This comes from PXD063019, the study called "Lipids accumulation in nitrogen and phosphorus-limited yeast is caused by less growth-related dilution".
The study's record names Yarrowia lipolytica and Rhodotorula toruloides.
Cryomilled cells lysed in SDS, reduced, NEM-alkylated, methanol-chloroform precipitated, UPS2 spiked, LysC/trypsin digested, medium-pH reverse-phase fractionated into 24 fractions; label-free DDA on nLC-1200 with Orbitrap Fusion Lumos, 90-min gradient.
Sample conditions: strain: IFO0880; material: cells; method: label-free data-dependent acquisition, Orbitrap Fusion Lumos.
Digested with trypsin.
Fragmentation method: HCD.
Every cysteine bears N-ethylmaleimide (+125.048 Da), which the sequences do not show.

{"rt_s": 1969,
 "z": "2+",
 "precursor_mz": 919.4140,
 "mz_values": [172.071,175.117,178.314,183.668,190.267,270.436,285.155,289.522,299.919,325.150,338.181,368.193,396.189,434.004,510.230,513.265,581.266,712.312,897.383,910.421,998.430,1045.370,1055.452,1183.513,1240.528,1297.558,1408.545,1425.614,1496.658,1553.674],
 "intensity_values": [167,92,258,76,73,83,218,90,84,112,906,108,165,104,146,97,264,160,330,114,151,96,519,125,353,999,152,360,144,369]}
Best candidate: NGLGAQGGQGTGQMAGDYR
Confidence: 99%
Mods: none; Error: -2.1 ppm; Share of listed intensity explained: 81%; Bonds covered: 15 of 18; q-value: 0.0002; Neutral mass: 1836.813 Da
Peak assignments: 172.071 b2, 175.117 y1, 285.155 b3, 325.150 b4-NH3, 338.181 y2, 396.189 b5-NH3, 510.230 y4, 581.266 y5, 712.312 y6, 897.383 y8, 998.430 y9, 1055.452 y10, 1183.513 y11, 1240.528 y12, 1297.558 y13, 1425.614 y14, 1496.658 y15, 1553.674 y16